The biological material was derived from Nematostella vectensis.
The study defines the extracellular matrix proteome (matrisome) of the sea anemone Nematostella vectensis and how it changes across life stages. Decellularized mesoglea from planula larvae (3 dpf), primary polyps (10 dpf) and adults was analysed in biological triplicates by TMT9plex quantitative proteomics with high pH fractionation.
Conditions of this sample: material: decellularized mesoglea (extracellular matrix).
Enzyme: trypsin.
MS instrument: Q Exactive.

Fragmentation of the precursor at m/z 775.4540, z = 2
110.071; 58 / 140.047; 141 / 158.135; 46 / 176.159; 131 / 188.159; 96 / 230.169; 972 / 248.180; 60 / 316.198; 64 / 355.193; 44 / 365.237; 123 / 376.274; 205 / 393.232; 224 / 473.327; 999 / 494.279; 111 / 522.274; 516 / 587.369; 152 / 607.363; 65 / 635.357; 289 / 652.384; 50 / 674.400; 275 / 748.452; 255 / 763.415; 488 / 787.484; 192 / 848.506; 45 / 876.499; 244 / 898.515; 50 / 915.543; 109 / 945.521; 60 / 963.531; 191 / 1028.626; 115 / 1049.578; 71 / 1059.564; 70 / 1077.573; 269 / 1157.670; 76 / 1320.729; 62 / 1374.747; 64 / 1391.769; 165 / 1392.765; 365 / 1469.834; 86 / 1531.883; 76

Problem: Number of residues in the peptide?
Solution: The peptide is 9 residues long.

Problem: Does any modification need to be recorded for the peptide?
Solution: Yes. Mods: a TMT 6/10/11-plex tag on the N-terminus and a TMT 6/10/11-plex tag on K9.

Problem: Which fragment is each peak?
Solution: 376.274 -> y_1 +K(+229.16), 473.327 -> y_2 +P, 587.369 -> y_3 +N, 674.400 -> y_4 +S, 787.484 -> y_5 +L, 915.543 -> y_6 +Q, 1028.626 -> y_7 +L, 1157.670 -> y_8 +E, 393.232 -> b_1 +(+229.16)-Y, 522.274 -> b_2 +E, 635.357 -> b_3 +L, 763.415 -> b_4 +Q, 876.499 -> b_5 +L, 963.531 -> b_6 +S, 1077.573 -> b_7 +N, 898.515 -> y_6-NH3, 945.521 -> b_6-H2O, 1059.564 -> b_7-H2O, 365.237 -> a_1, 494.279 -> a_2, 607.363 -> a_3, 848.506 -> a_5, 1049.578 -> a_7, 230.169 -> intact tag

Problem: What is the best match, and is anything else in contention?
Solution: (+229.16)-YELQLSNPK(+229.16)
Confidence in the match: 99%
Lower-ranked matches: n/a

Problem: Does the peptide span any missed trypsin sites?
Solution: None.

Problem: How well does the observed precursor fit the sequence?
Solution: Error +1.1 ppm vs. calculated m/z 775.4531.

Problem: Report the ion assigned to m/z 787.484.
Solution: The annotation at m/z 787.484 is y_5, which stands for the last 5 residues (LSNPK), charge 1+.